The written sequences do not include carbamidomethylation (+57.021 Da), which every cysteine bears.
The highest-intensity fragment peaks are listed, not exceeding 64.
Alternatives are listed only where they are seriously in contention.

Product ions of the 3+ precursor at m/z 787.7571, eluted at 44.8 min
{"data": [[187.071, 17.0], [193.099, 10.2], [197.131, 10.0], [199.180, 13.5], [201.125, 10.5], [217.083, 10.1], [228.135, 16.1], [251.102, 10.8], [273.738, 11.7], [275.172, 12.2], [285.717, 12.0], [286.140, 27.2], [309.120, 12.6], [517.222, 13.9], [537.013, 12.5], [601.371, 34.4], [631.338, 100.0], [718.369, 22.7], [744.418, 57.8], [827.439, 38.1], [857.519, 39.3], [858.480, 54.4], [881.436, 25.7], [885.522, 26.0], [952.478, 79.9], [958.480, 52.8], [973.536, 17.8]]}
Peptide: VDAILESNSDVYVVIIGLADQK, 60% / something else, 40%
Fragment matches: 275.172 (y2), 631.338 (y6), 744.418 (y7), 857.519 (y8), 286.140 (b3)

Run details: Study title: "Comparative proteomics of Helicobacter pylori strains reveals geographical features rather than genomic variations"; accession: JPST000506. Sample conditions: organism: Helicobacter pylori. Cleavage enzyme: trypsin.